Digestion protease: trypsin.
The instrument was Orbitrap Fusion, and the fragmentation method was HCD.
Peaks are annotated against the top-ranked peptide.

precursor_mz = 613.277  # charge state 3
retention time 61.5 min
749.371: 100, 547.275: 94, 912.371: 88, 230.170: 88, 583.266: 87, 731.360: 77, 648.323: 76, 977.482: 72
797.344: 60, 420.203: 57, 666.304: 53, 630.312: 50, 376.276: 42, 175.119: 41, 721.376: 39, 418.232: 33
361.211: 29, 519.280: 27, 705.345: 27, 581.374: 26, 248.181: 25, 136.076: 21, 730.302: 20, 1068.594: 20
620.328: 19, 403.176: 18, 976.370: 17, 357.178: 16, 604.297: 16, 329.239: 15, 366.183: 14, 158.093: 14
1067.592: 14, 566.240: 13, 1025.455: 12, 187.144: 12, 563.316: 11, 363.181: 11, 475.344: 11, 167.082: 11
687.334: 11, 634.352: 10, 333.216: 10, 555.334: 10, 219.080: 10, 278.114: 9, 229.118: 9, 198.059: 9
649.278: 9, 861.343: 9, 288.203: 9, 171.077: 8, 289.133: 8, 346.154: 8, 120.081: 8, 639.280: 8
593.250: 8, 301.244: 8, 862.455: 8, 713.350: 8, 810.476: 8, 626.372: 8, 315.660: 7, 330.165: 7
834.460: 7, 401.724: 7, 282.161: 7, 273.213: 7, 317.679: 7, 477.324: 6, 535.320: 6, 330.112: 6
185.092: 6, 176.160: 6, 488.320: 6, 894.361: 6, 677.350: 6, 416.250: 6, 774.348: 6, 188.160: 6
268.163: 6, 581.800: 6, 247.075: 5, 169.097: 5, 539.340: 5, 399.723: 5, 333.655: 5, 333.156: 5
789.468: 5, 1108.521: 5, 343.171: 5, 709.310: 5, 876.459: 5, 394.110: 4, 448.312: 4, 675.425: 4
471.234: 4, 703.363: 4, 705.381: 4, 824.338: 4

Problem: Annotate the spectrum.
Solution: y1 +R = 175.119, y3 +GM = 363.181, y4 +G = 420.203, y5 +Y = 583.266, y6 +M[Oxidation] = 730.302, y7 +M = 861.343, y8 +D = 976.370, b1 +[TMT6plex]-M = 361.211, b2 +G = 418.232, b3 +E = 547.275, b4 +T = 648.323, b5 +T = 749.371, b6 +I = 862.455, b7 +D = 977.482, b8 +M = 1108.521, y1-NH3 = 158.093, y2-NH3 = 289.133, y3-NH3 = 346.154, y4-NH3 = 403.176, y5-NH3 = 566.240, y6-CH4SO = 666.304, y7-CH4SO = 797.344, y8-CH4SO = 912.371, y9-CH4SO = 1025.455, b4-H2O = 630.312, b5-H2O = 731.360, a1 = 333.216, a3 = 519.280, a4 = 620.328, a5 = 721.376, a6 = 834.460, int. DM-CO = 219.080, int. ID = 229.118, int. DM = 247.075, int. YGG = 278.114, int. TID = 330.165, int. DMM[Oxidation] = 394.110, immonium Y = 136.076, tag ion = 230.170

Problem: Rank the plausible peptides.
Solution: [TMT6plex]-MGETTIDMM[Oxidation]YGGMR
Certainty: very strong, 98%

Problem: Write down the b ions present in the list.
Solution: b1, b2, b3, b4, b5, b6, b7 and b8.